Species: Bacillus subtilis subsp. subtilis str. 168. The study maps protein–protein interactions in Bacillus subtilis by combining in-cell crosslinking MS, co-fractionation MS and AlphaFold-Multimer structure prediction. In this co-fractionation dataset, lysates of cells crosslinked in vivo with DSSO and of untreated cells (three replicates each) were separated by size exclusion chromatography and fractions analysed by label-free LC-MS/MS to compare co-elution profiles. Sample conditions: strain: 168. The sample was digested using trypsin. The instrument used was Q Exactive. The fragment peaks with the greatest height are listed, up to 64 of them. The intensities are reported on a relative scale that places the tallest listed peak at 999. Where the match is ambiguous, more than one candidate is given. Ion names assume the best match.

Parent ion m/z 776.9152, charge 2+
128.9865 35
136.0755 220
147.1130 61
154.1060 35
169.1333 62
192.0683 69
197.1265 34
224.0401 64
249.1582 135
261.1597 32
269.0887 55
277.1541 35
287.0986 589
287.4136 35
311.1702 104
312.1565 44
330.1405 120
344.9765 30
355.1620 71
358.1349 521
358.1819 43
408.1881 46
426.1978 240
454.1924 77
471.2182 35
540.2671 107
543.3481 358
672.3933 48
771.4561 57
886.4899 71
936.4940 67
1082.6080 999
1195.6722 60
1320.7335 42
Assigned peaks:
| m/z | ion |
|---|---|
| 1082.6080 | y10 |
| 287.0986 | b3 |
| 358.1349 | b4 |
| 543.3481 | y5 |
| 330.1405 | a4 |
| 540.2671 | internal PVDVE |
| 454.1924 | b5-17 |
| 886.4899 | y8 |
| 169.1333 | internal PV-28 |
| 147.1130 | y1 |
| 771.4561 | y7 |
| 269.0887 | b3-18 |
| 672.3933 | y6 |
| 312.1565 | internal PVD |
| 471.2182 | b5 |
| 197.1265 | internal PV |
Peptide: DGNALPVDVEPSVIK (firm)
PTMs: none; Mass error: +0.9 ppm; Share of listed intensity explained: 70%; Bonds covered: 8 of 14; Source protein: CdaA regulatory protein CdaR (cdaR, O34659); Position in protein: 211-225; Taxon: Bacillus subtilis